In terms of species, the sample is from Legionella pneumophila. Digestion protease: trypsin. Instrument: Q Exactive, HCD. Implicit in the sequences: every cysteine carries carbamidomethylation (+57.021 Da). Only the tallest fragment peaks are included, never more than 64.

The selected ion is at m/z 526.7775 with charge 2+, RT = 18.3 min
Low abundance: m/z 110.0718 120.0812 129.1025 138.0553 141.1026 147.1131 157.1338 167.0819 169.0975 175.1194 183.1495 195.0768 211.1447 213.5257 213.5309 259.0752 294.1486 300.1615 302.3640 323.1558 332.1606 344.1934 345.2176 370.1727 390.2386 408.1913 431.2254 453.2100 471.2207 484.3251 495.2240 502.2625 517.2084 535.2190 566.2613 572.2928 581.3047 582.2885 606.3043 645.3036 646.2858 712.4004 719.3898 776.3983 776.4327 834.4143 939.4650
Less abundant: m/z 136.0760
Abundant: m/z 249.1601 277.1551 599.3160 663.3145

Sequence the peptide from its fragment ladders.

Converting the precursor at m/z 526.7775 (2+) to neutral mass gives 1051.540 Da.

Start at 19.018 (water plus a proton) and follow the y series from the C-terminus:
y1 147.1131: +128.0953 = K
y2 294.1486: +147.0355 = M(+15.99)
y3 408.1913: +114.0427 = N
y4 495.2240: +87.0327 = S
y5 566.2613: +71.0373 = A
y6 663.3145: +97.0532 = P
y7 776.3983: +113.0838 = L/I
y8 939.4650: +163.0667 = Y
The gap from the last y ion to the whole peptide (MH+) is 113.08, which corresponds to L/I

b series (read from the N-terminus; start 1.007, a proton):
b2 277.1551: +276.1478 = a mass that would fit L/I + Y
b3 390.2386: +113.0835 = L/I

Record: peptide LYIPASNM[Oxidation]K, matched; mass 1051.537 Da, calculated. The masses do not tell L from I, so that choice is not read from the ladders.

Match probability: 0.99
Fragment assignments: b2 = 277.16, a2 = 249.16, y6 = 663.31, y6-CH4SO = 599.32, immonium Y = 136.08, y6(2+) = 332.16, y7 = 776.40, y4 = 495.22, y7-CH4SO = 712.40, y5 = 566.26, y6-H2O = 645.30, y4-CH4SO = 431.23, y3 = 408.19, y5-CH4SO = 502.26, y2 = 294.15, internal PASNM[Oxidation] = 517.21, y1-H2O = 129.10, internal PA = 169.10, b3 = 390.24, internal PASN = 370.17, y6-NH3 = 646.29, y8 = 939.47, y1 = 147.11, y6-CH4SO(2+) = 300.16, y3-CH4SO = 344.19, internal IP = 211.14, internal IP-CO = 183.15, internal PA-CO = 141.10, y6-H2O(2+) = 323.16